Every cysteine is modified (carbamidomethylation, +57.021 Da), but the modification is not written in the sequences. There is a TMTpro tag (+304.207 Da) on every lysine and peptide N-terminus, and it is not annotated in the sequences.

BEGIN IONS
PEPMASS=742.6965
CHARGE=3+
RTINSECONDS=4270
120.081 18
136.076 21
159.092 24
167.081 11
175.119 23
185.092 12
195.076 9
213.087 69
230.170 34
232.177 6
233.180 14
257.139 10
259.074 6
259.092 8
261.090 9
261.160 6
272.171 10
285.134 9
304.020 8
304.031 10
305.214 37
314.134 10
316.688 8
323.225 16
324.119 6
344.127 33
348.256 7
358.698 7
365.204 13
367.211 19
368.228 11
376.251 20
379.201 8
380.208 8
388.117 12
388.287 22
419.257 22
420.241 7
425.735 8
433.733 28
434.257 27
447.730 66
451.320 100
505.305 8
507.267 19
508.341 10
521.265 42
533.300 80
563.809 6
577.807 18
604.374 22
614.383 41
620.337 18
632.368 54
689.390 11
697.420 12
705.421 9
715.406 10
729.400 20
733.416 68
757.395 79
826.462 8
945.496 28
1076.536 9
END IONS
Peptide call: NNVTPDMM(ox)EEMYK - 0.55 or NNVTPDMMEEM(ox)YK - 0.40
Localization is not certain.
Precursor neutral mass: 2225.068 Da
Matched peaks (first sequence): {"immonium Y": 136.076, "whole tag": 305.214, "int(TPD)": 314.134, "int(PDM)": 344.127, "b1": 419.257, "y1": 451.320, "a2": 505.305, "b2": 533.300, "a3": 604.374, "y2": 614.383, "b3": 632.368, "a4": 705.421, "b4-H2O": 715.406, "b4": 733.416, "b6": 945.496, "b7": 1076.536}

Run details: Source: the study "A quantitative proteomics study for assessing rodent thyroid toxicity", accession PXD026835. Sample: Rattus norvegicus. Sample details: strain: Wistar (RjHan:WI), male; material: liver; fraction: 2. Proteins were proteolysed with trypsin. Acquired on Q Exactive HF with HCD.